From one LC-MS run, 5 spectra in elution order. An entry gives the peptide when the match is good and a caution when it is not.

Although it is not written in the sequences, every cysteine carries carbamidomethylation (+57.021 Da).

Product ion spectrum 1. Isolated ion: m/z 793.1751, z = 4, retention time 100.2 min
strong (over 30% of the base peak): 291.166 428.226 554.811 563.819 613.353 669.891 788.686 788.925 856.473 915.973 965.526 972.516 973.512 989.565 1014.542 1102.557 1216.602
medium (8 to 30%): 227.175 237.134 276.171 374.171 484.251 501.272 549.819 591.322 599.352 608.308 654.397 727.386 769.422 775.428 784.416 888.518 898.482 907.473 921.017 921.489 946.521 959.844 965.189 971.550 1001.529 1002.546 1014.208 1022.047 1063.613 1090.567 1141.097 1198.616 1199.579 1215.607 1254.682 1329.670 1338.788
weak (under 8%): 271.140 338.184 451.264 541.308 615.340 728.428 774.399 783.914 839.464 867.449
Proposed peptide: KFSLDALITHVLPFEKINEGFDLLHSGK selected as M+1
Assignment confidence: 90%
Explained intensity: 83%
What each peak is: y3 at 291.166, y4 at 428.226, y5 at 541.308, y6 at 654.397, y7 at 769.422, y9 at 973.512, y10 at 1102.557, y11 at 1216.602, y12 at 1329.670, y15++ at 867.449, y16++ at 915.973, y17++ at 972.516, y18++ at 1022.047, y19++ at 1090.567, y19+++ at 727.386, y20++ at 1141.097, y24+++ at 898.482, y26+++ at 965.189, y27+++ at 1014.208, b2 at 276.171, b5 at 591.322, b7 at 775.428, b8 at 888.518, b9 at 989.565, b10++ at 563.819, b11++ at 613.353, b12 at 1338.788, b12++ at 669.891, b15++ at 856.473, y11-NH3 at 1199.579, y16-NH3++ at 907.473, b9-H2O at 971.550, b10-H2O++ at 554.811, parent-NH3++++ at 788.686, int LI at 227.175, int HV at 237.134, int THV at 338.184, int PFE at 374.171, int ITHV at 451.264, y26+++ isotope at 965.526, y27+++ isotope at 1014.542

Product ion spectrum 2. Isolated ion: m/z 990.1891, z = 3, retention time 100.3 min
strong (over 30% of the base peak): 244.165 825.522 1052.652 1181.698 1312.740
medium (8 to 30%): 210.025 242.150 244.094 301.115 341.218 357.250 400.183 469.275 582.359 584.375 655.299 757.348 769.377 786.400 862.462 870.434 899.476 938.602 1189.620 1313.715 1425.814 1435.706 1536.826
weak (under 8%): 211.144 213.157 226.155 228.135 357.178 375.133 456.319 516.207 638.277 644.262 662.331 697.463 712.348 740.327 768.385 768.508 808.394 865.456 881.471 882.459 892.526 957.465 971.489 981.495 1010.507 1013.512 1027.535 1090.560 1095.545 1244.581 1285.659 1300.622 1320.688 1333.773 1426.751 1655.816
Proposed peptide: NEGVSSVLLGASNADQLMENIGAIQVLPK selected as M+1
Assignment confidence: 85%
Explained intensity: 69% | Protein: Voltage-gated potassium channel subunit beta-2 (KCNAB2, Q13303)
What each peak is: y2 at 244.165, y3 at 357.250, y4 at 456.319, y5 at 584.375, y6 at 697.463, y7 at 768.508, y8 at 825.522, y9 at 938.602, y10 at 1052.652, y11 at 1181.698, y12 at 1312.740, y13 at 1425.814, b2 at 244.094, b3 at 301.115, b4 at 400.183, b8 at 786.400, b9 at 899.476, b11 at 1027.535, b17 at 1655.816, y2-H2O at 226.155, y14-NH3 at 1536.826, b7-H2O at 655.299, b8-H2O at 768.385, b8-NH3 at 769.377, b9-H2O at 881.471, b9-NH3 at 882.459, b11-NH3 at 1010.507, int LP at 211.144, int NI at 228.135, int QL at 242.150, int IQV at 341.218, int DQL at 357.178, int MEN at 375.133

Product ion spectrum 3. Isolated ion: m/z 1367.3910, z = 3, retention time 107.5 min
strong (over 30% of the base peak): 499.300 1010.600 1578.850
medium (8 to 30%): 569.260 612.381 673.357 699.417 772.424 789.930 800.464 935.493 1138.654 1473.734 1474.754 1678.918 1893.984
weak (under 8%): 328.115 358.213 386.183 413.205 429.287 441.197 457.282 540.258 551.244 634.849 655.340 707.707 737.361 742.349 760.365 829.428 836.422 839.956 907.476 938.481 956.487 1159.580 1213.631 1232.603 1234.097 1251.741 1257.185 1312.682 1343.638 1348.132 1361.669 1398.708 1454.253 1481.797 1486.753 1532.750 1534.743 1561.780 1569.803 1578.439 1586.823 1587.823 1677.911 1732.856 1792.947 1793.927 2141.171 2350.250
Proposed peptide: AWQTATTTLNASNLIYPIFVTDVPDDIQPITSLPGVAR selected as M+1
Assignment confidence: 90%
Explained intensity: 77% | Protein: Delta-aminolevulinic acid dehydratase (ALAD, P13716)
What each peak is: y5 at 499.300, y6 at 612.381, y7 at 699.417, y8 at 800.464, y9++ at 457.282, y10 at 1010.600, y11 at 1138.654, y12 at 1251.741, y14 at 1481.797, y15 at 1578.850, y15++ at 789.930, y16 at 1677.911, y17 at 1792.947, y18 at 1893.984, y22 at 2350.250, y23++ at 1257.185, b3 at 386.183, b7 at 760.365, b11 at 1159.580, b14 at 1473.734, b15 at 1586.823, b5-H2O at 540.258, b7-H2O at 742.349, b9-H2O at 956.487, b13-NH3 at 1343.638, b15-NH3 at 1569.803, b16-NH3 at 1732.856, int PDD at 328.115, int PIF at 358.213, int TDVP at 413.205, int PDDI at 441.197, int PDDIQ at 569.260, int PIFVTD at 673.357, b15 isotope at 1587.823, y16 isotope at 1678.918

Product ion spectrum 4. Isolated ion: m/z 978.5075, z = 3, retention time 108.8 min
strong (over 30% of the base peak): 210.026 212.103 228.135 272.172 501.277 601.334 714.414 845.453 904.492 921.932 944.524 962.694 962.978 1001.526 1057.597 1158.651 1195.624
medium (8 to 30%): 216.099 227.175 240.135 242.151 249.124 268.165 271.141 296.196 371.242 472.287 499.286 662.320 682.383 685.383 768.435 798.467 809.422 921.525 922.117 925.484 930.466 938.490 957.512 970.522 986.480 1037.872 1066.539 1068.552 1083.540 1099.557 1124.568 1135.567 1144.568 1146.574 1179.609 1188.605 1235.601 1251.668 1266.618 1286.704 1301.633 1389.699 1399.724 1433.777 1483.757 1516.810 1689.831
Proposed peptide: AGVVSTGLIQN(+0.98)GDWTFQTLVMLETVPR
Assignment confidence: 70%
Close rivals: AGVVSTGLIQNGDWTFQTLVMLETVPR selected as M+1 [20%]; AGVVSTGLIQ(+0.98)NGDWTFQTLVMLETVPR [10%]
What each peak is (first sequence): y2 at 272.172, y3 at 371.242, y4 at 472.287, y5 at 601.334, y6 at 714.414, y7 at 845.453, y8 at 944.524, y9 at 1057.597, y10 at 1158.651, y11 at 1286.704, y12 at 1433.777, b3 at 228.135, b8 at 685.383, b9 at 798.467, y13-H2O at 1516.810

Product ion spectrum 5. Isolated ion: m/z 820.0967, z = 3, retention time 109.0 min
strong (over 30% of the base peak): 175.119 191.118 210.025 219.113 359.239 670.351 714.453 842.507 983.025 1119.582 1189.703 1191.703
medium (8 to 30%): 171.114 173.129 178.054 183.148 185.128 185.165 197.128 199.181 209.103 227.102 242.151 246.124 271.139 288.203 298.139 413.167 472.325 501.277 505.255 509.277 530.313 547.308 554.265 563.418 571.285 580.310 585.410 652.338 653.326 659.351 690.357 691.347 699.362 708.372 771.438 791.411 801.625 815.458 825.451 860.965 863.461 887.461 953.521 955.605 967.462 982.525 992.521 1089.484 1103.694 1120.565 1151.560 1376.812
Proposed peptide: QNLSQVPEADSVSFLQELLALR selected as M+1
Assignment confidence: 90%
Explained intensity: 37% | Protein: E3 ubiquitin-protein ligase TRIM47 (TRIM47, Q96LD4)
What each peak is: y1 at 175.119, y2 at 288.203, y3 at 359.239, y4 at 472.325, y5 at 585.410, y6 at 714.453, y7 at 842.507, y8 at 955.605, y10 at 1189.703, b5 at 571.285, b6 at 670.351, b5-NH3 at 554.265, b6-H2O at 652.338, b6-NH3 at 653.326, int PEA at 298.139, int PEAD at 413.167

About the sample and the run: Sampled organism(s): Homo sapiens. Experimental condition: material: lung tissue; clinical group: lung adenocarcinoma tumor; method: nanoLC-MS/MS, Q Exactive Plus, data-dependent, label-free. Digestion protease: trypsin. The fragmentation method was HCD.